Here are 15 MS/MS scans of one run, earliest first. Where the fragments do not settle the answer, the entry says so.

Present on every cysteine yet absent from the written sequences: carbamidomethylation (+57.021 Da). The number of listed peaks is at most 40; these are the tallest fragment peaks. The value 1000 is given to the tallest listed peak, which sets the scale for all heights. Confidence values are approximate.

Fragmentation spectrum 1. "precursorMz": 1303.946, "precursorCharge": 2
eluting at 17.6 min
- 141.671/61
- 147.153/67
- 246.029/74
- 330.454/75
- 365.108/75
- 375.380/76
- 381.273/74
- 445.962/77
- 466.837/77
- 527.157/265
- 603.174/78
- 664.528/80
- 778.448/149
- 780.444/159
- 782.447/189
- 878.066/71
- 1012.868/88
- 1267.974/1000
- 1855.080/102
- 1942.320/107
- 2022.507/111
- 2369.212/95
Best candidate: no reliable match
Precursor neutral mass: 2605.877 Da

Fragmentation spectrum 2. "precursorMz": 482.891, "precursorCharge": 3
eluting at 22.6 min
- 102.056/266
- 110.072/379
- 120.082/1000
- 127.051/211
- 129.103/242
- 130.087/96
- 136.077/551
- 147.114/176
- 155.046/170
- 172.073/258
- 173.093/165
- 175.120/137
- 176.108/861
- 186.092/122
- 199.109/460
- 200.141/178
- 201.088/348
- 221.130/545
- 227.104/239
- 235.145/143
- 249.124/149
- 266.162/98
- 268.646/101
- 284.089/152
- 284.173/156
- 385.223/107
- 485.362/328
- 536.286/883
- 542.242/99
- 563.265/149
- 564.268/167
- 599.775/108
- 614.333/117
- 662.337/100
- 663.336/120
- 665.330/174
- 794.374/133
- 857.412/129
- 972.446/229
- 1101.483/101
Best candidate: no reliable match
Precursor neutral mass: 1445.651 Da

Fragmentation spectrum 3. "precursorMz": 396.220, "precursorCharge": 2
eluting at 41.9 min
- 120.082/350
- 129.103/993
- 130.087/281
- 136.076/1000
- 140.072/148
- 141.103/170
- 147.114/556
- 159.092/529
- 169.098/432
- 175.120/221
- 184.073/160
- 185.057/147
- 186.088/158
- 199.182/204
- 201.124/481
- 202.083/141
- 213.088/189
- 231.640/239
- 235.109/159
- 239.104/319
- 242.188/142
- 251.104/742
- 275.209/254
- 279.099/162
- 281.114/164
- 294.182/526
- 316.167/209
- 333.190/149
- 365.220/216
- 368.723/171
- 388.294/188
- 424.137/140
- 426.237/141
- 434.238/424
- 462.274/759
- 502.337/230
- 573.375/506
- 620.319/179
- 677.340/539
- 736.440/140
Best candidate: ETVPAFK
Match confidence: fair
Not ruled out: none found
Precursor neutral mass: 790.425 Da
Annotated peaks:
120.082 → immonium F
129.103 → y1-H2O
130.087 → y1-NH3
147.114 → y1
213.088 → b2-H2O
231.640 → y4 2+
294.182 → y2
316.167 → internal-PAF
365.220 → y3
462.274 → y4
Another precursor seems to contribute: LGWTGTR/2 at m/z 395.72, with y1 175.120, y3 333.190, y4 434.238, y5 620.319, y6 677.340

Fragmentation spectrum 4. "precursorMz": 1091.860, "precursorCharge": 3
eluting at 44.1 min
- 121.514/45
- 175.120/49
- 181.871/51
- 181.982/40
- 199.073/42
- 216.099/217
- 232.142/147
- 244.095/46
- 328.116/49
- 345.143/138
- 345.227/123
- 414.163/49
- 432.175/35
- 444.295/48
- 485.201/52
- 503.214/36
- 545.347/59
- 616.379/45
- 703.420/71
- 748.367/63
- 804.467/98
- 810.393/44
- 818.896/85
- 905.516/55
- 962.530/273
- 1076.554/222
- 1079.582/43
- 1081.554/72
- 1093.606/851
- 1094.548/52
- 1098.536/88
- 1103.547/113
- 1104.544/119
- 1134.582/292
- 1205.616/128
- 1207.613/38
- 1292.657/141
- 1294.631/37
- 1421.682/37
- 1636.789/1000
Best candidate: unknown
Precursor neutral mass: 3272.558 Da

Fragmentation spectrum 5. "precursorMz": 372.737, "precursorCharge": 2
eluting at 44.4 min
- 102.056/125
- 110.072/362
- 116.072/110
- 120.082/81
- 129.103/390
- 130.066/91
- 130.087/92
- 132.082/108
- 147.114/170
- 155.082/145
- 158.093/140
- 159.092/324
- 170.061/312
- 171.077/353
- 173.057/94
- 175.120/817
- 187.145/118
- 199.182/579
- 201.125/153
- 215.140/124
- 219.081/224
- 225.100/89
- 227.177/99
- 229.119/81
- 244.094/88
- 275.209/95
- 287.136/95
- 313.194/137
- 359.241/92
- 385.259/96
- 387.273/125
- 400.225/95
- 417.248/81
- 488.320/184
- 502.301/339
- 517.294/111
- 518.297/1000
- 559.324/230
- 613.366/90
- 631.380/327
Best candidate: LISNGIK
Match confidence: tentative
Not ruled out: none found
Precursor neutral mass: 743.459 Da
Annotated peaks:
129.103 → y1-H2O
130.087 → y1-NH3
147.114 → y1
199.182 → a2
227.177 → b2
518.297 → y5
613.366 → y6-H2O
631.380 → y6

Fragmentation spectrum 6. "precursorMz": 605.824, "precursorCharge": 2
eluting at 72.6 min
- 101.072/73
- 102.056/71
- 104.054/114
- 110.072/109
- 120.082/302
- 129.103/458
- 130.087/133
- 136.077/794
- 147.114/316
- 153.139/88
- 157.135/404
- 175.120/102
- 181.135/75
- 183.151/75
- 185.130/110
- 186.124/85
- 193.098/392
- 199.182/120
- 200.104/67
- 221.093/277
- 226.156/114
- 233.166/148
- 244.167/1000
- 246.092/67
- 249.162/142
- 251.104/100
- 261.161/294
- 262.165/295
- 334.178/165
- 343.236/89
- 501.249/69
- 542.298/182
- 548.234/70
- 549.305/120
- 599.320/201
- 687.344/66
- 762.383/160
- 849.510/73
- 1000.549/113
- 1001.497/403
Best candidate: no peptide assigned
Precursor neutral mass: 1209.633 Da

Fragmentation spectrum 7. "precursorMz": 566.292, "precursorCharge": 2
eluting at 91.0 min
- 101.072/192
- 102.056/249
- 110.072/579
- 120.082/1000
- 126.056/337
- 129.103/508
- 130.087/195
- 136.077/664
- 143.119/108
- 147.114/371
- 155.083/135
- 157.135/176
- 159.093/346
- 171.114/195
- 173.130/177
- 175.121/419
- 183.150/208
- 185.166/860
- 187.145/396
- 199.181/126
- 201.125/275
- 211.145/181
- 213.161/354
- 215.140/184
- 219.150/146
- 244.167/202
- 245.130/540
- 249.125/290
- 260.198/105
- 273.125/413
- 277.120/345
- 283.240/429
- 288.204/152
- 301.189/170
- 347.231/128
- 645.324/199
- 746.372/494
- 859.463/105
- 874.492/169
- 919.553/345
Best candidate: unassigned
Precursor neutral mass: 1130.569 Da

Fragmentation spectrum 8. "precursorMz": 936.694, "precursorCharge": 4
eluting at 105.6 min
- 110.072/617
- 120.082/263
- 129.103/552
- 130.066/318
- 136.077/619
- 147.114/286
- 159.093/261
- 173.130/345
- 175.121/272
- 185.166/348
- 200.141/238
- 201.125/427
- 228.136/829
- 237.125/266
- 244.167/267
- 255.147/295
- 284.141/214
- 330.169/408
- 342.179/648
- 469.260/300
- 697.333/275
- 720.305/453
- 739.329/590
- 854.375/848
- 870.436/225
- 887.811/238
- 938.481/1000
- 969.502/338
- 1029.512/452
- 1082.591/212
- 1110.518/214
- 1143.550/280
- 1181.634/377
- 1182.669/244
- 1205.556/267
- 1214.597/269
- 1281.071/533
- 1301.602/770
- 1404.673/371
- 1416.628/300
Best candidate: unknown
Precursor neutral mass: 3742.747 Da

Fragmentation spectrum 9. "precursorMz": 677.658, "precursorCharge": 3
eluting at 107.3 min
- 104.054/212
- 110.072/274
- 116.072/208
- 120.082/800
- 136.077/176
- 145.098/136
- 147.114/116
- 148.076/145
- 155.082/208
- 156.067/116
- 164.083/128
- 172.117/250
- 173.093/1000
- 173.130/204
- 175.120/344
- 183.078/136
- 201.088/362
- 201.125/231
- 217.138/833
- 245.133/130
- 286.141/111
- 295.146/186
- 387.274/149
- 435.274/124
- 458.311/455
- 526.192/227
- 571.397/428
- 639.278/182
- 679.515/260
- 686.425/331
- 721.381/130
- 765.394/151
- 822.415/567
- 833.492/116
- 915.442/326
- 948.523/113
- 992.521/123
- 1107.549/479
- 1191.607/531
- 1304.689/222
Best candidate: no peptide assigned
Precursor neutral mass: 2029.952 Da

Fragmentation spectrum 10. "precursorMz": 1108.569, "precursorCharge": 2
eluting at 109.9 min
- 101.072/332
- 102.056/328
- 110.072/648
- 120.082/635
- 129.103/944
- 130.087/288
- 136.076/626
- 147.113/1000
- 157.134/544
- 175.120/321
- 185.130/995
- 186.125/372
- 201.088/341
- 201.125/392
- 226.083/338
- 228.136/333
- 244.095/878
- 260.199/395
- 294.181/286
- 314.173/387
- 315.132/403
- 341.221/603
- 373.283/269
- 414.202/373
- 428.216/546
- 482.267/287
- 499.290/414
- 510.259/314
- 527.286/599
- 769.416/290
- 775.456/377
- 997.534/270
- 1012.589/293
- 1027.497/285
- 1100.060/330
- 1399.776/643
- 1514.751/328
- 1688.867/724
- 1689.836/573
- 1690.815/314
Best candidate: not identified
Precursor neutral mass: 2215.123 Da

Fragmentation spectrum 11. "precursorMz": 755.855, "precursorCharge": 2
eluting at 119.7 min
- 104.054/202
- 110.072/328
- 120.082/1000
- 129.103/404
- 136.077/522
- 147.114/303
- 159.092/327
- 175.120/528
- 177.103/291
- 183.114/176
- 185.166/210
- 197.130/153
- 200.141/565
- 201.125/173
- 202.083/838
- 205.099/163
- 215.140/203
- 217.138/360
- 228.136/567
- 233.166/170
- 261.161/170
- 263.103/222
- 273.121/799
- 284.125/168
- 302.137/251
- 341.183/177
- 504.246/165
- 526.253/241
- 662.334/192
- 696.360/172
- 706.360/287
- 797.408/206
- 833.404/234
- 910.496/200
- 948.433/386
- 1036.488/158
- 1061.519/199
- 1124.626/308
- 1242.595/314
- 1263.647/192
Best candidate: none found
Precursor neutral mass: 1509.695 Da
Some peaks fit a peptide that may have been co-isolated: SNAITLLTGISYEK/2 at m/z 755.42, with y1 147.114, b2 202.083, b3 273.121, y4 526.253, y6 696.360, y7 797.408, y10 1124.626

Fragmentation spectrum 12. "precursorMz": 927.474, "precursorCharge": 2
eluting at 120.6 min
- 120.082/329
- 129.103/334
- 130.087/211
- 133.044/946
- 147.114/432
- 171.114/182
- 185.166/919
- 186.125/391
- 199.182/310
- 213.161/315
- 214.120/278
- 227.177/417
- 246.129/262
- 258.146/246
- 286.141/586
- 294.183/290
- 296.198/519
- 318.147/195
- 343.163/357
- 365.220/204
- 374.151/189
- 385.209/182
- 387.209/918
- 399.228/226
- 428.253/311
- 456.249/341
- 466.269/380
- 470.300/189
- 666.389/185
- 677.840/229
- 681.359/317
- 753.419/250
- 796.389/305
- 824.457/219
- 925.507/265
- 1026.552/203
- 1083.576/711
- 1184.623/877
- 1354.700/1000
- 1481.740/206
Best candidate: unknown
Precursor neutral mass: 1852.933 Da

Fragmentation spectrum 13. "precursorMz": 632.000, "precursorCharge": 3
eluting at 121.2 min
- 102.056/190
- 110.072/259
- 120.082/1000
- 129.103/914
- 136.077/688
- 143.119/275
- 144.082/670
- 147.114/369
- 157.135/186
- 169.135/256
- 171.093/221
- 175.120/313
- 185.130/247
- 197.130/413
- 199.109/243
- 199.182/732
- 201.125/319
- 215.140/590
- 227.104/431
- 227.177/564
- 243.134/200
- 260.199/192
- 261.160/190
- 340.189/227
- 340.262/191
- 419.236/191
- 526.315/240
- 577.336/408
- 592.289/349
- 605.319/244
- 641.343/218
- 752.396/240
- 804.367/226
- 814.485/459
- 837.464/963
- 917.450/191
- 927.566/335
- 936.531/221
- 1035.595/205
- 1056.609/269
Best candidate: no confident match
Precursor neutral mass: 1892.978 Da

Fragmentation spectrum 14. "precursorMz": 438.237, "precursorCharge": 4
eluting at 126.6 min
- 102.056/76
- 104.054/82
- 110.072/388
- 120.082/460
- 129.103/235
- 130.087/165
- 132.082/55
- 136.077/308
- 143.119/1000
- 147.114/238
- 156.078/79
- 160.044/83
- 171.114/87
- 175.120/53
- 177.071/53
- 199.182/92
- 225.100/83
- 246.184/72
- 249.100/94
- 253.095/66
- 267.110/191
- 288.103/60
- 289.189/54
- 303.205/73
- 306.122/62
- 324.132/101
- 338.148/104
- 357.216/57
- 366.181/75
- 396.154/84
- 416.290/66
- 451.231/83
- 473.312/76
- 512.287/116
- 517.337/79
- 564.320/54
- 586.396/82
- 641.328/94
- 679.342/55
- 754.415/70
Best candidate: not identified
Precursor neutral mass: 1748.919 Da

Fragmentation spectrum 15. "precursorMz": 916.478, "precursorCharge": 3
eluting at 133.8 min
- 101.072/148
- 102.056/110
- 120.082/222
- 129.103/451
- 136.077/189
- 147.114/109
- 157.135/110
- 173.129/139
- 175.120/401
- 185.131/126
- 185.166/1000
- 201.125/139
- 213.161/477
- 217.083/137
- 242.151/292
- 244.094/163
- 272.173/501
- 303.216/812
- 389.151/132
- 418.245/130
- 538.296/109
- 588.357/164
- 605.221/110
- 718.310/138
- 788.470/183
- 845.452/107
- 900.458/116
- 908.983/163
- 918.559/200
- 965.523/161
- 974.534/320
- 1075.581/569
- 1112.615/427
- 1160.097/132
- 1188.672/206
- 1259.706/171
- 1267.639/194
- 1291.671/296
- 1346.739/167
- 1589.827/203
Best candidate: none found
Precursor neutral mass: 2746.412 Da

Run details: Sample: Candida albicans. enzyme=trypsin. The peptide ions were fragmented by HCD; the mass spectrometer was LTQ Orbitrap Elite.